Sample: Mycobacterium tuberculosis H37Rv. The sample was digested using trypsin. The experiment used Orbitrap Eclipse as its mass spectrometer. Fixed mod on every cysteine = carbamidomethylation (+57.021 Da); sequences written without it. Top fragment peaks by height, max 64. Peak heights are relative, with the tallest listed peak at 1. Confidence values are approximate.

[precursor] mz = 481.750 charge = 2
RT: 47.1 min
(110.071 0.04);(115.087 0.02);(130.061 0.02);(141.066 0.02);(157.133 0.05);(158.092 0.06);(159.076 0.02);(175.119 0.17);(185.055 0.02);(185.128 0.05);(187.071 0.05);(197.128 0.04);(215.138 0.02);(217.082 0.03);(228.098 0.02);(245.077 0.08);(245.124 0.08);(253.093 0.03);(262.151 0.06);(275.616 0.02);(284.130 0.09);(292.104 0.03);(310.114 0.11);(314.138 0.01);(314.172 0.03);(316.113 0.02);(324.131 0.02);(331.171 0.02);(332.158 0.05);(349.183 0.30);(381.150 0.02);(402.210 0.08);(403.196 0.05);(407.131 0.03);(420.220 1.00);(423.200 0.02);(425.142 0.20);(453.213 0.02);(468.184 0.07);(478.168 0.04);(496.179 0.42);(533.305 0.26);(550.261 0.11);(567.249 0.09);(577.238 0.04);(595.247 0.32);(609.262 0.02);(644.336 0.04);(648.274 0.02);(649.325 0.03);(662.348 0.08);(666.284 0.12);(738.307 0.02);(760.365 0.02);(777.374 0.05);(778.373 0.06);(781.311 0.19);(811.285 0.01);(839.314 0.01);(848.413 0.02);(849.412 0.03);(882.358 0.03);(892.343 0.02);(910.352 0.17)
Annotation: 175.119 -> y1; 453.213 -> y3; 550.261 -> y4; 649.325 -> y5; 778.373 -> y6; 849.412 -> y7; 185.128 -> b2; 314.172 -> b3; 158.092 -> y1-NH3; 760.365 -> y6-H2O; 157.133 -> a2
Putative peptide: LAEVPYDR [fairly confident, 90%]
Molecular formula: C43H67N11O14
Theoretical neutral mass: 961.4869 Da
Bond coverage: 6 of 7
From protein: Acyltransferase PapA3 (papA3, P9WIK5)
Order not shown by the fragments: Y6-D7
Probable second peptide in the scan: DGHDAVADEIASSR, 3+, precursor 481.55. Ions: 262.151 -> y2; 310.114 -> b3; 349.183 -> y3; 420.220 -> y4; 425.142 -> b4; 496.179 -> b5; 533.305 -> y5; 595.247 -> b6; 662.348 -> y6; 666.284 -> b7; 777.374 -> y7; 781.311 -> b8; 848.413 -> y8; 910.352 -> b9